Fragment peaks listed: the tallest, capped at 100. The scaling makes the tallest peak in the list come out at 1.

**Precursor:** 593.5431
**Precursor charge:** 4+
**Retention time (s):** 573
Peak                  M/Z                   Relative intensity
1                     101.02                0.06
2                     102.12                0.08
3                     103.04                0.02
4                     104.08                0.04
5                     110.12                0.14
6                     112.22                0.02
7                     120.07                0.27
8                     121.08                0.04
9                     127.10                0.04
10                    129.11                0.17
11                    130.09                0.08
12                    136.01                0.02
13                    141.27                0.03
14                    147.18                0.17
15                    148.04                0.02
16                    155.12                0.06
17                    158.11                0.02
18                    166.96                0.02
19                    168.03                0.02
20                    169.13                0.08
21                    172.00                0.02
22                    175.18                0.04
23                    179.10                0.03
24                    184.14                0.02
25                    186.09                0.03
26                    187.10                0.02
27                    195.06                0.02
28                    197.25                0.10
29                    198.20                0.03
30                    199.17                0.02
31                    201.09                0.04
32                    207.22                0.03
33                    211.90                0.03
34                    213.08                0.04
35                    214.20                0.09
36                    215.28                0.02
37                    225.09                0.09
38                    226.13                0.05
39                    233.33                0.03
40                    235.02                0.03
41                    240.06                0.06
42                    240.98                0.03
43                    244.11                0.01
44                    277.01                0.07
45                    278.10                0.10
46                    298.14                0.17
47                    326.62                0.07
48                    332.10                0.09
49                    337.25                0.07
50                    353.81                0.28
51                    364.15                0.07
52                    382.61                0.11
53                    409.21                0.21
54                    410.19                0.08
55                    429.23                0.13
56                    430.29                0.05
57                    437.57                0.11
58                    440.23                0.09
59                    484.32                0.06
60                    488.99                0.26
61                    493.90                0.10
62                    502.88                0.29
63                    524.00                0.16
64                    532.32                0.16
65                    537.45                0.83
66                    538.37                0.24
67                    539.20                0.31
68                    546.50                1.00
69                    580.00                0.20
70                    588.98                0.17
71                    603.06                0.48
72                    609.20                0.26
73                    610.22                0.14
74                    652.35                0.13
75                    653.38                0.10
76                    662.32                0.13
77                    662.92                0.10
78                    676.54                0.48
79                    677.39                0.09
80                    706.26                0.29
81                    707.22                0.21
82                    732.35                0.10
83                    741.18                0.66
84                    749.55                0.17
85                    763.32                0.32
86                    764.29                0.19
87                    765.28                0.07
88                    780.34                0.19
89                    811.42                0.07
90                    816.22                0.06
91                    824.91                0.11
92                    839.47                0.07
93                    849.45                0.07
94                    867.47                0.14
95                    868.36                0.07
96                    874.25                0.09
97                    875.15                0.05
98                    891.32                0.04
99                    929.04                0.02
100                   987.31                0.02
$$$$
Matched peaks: 147.18 y1, 278.10 y2, 409.21 y3, 609.20 y5, 706.26 y6, 353.81 y6++, 763.32 y7, 891.32 y8, 214.20 b2, 440.23 b4, 539.20 b5, 652.35 b6, 780.34 b7, 867.47 b8, 502.88 b9++, 546.50 b10++, 603.06 b11++, 676.54 b12++, 741.18 b13++, 129.11 y1-H2O, 874.25 y8-NH3, 849.45 b8-H2O, 186.09 a2, 104.08 immonium M, 110.12 immonium H, 120.07 immonium F, 410.19 y3 iso1, 610.22 y5 iso1, 764.29 y7 iso1, 868.36 b8 iso1, 875.15 y8-NH3 iso1
Best candidate: GRPEVIQSHSIFEQGPAEMMK
Estimated confidence: secure
Modifications: none; Calculated mass: 2370.1460 Da; Precursor mass error: -1.2 ppm; Matched intensity: 54%; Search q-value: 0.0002; Precursor neutral mass: 2370.143 Da; Order not fixed by the main ion series: G1-R2, P3-E4, A17-E18

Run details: The proteins were cleaved with trypsin. Note that the instrument was Orbitrap Fusion Lumos. MS2 resolution: low (0.5 m/z tolerance).